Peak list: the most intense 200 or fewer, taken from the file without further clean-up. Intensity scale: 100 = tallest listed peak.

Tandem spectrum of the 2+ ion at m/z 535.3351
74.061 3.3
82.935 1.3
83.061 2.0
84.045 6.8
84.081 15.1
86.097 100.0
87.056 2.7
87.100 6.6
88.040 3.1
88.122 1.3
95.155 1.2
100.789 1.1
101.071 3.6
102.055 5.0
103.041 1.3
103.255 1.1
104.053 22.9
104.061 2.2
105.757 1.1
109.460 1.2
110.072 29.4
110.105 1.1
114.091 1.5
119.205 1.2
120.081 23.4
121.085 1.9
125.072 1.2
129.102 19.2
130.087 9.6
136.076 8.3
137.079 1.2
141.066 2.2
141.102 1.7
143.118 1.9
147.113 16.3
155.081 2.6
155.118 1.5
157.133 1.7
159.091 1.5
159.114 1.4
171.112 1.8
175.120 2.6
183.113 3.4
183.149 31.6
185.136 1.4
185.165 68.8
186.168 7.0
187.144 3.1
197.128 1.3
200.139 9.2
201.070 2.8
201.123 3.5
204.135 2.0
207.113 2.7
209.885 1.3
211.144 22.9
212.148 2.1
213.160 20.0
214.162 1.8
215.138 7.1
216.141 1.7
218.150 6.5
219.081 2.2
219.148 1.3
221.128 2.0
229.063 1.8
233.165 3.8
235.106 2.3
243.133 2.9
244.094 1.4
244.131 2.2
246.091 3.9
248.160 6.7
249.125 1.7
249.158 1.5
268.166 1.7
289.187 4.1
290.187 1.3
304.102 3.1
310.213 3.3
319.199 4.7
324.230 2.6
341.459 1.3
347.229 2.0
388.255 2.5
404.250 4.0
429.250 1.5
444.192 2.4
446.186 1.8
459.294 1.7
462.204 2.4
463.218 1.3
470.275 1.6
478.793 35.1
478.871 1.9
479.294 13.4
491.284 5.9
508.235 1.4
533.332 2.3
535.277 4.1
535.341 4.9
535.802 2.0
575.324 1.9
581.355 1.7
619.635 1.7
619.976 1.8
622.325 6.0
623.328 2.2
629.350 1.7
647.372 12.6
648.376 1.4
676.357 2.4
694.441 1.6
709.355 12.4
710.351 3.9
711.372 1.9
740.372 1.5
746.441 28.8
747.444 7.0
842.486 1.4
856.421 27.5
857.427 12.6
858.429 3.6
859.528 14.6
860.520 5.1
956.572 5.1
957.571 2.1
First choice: LPLVNTLTAK - 0.99
Mods: none | Elemental formula: C49H88N12O14 | Calculated monoisotopic mass: 1068.6543 Da | Share of listed intensity explained: 48% | Cleavages seen: 8 of 9 | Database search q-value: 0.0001 | Precursor neutral mass: 1068.656 Da | Order taken from the database: T6-L7
Fragment ions:
- 74.06: imm(T)
- 84.08: imm(K-NH3)
- 86.10: imm(L/I)
- 87.06: imm(N)
- 87.10: imm(L/I) isotope
- 129.10: y1-H2O
- 130.09: y1-NH3
- 147.11: y1
- 183.15: a2
- 187.14: TL-CO internal
- 197.13: TL-H2O internal
- 200.14: y2-H2O
- 201.12: y2-NH3
- 211.14: b2
- 212.15: b2 isotope
- 215.14: TL internal
- 216.14: TL internal isotope
- 218.15: y2
- 310.21: PLV internal
- 319.20: y3
- 324.23: b3
- 470.28: y9-NH3^2+
- 478.79: y9^2+
- 479.29: y9^2+ isotope
- 533.33: y5
- 647.37: y6
- 648.38: y6 isotope
- 746.44: y7
- 747.44: y7 isotope
- 859.53: y8
- 956.57: y9
- 957.57: y9 isotope
Looks chimeric with: VIFSMSGVTK/2 at m/z 534.79, with b2 213.16, y2 248.16, y3 347.23, y4 404.25, y5 491.28, y6 622.33, y7 709.36, y8 856.42

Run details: organism=Maribacter sp. MAR_2009_72. Conditions of this sample: strain: MAR_2009_72 (DSM 29384); material: cells; medium: HaHa_100V with 0.3 g/L casamino acids; treatment: galactose; dose: 2 g/L; time: harvest at OD600 0.25. The sample was digested using trypsin. Acquisition: HCD on Q Exactive HF.